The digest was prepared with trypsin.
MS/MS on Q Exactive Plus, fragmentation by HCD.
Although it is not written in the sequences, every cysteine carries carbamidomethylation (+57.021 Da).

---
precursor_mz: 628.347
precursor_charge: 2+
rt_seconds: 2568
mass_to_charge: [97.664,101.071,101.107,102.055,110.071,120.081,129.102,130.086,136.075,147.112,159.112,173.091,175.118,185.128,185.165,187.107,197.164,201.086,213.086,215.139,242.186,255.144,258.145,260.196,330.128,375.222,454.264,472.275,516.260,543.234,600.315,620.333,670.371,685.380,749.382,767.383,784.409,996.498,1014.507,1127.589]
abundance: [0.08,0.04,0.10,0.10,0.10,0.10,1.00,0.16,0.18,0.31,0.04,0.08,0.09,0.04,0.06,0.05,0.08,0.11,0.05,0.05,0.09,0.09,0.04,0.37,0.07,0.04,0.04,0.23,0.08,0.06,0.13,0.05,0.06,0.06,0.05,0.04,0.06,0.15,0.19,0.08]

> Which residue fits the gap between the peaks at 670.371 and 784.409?
The residue matching the gap of 114.038 is asparagine (N), residue mass 114.043.

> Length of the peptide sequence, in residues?
A total of 11 residues.

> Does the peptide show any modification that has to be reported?
No reportable modification.

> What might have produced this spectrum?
{"KIAEEVNPDLK": "99%"}

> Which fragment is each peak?
y1-H2O at 129.102, y2 at 260.196, y1 at 147.112, y4 at 472.275, y9 at 1014.507, y1-NH3 at 130.086, b9 at 996.498, internal AE at 201.086, imm(E) at 102.055, a1 at 101.107, b2 at 242.186, y10 at 1127.589, internal AE-CO at 173.091, internal AEE at 330.128, b7 at 784.409, b6 at 670.371, y6 at 685.380, internal PD at 213.086, b7-NH3 at 767.383, y4-H2O at 454.264, y3 at 375.222, internal IA at 185.128

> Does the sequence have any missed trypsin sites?
The number of missed sites is 1: after K1.